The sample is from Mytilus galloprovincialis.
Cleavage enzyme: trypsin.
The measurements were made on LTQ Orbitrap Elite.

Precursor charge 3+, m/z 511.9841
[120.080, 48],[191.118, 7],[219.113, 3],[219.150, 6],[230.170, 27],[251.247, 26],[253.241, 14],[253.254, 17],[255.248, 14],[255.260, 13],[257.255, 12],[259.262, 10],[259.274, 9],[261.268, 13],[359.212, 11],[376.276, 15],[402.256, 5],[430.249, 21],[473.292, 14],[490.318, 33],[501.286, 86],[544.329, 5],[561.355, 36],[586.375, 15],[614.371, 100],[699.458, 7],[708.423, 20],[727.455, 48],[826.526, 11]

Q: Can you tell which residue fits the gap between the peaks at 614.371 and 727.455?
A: The match is leucine or isoleucine (L/I): gap 113.084, residue mass 113.084.

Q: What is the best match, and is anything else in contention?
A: [TMT6plex]-EAALLVFANK[TMT6plex] (high)

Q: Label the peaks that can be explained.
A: 120.08: imm. F | 191.12: internal FA-CO | 219.11: internal FA | 230.17: whole tag | 359.21: b1+ | 376.28: y1+ | 402.26: a2+ | 430.25: b2+ | 473.29: a3+ | 490.32: y2+ | 501.29: b3+ | 544.33: y3-NH3+ | 561.36: y3+ | 586.38: a4+ | 614.37: b4+ | 699.46: a5+ | 708.42: y4+ | 727.46: b5+ | 826.53: b6+

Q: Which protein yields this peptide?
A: ADP-ribosylation factor 1 (MGAL_10B027384, A0A8B6D0Q7), residues 217 to 226.

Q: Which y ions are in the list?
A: y1, y2, y3 and y4.

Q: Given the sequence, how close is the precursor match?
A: The calculated value is m/z 511.9850, and the resulting error is -1.8 ppm.